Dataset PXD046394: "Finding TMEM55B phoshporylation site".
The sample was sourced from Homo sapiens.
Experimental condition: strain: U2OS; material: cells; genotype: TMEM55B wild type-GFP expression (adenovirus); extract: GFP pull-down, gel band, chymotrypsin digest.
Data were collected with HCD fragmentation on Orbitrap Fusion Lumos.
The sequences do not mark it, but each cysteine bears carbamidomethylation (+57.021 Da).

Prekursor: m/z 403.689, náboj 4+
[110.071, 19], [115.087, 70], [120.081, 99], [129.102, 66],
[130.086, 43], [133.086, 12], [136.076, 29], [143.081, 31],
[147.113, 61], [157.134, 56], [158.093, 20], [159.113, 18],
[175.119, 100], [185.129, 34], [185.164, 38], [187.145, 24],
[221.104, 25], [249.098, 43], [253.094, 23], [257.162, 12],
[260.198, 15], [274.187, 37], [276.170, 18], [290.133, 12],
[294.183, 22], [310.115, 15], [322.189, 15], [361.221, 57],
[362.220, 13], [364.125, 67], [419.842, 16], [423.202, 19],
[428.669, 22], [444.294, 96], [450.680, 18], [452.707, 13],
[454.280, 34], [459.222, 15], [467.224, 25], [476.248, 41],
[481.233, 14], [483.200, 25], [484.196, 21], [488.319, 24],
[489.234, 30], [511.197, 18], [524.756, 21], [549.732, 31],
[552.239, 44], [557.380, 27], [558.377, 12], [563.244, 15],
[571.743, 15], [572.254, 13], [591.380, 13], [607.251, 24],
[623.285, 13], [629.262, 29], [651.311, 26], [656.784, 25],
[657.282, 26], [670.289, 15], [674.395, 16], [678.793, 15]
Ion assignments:
ion	m/z
a2	115.087
b2	143.081
y1-NH3	158.093
y1	175.119
y2-NH3	257.162
y2	274.187
y3	361.221
y8-NH3++	423.202
y4-NH3	459.222
y4	476.248
y10++	571.743
y11++	629.262
y12-NH3++	670.289
y12++	678.793
Possible sequences:
1. AALVDLEPGTMDSVR with a calcium ion in place of two protons (+37.947 Da) (unlocalised) | highly likely, 90%
Protein match: Tubulin beta-6 chain (TUBB6, Q9BUF5)
Location: 63-77
Protein's organism: Homo sapiens
Precursor neutral mass: 1610.727 Da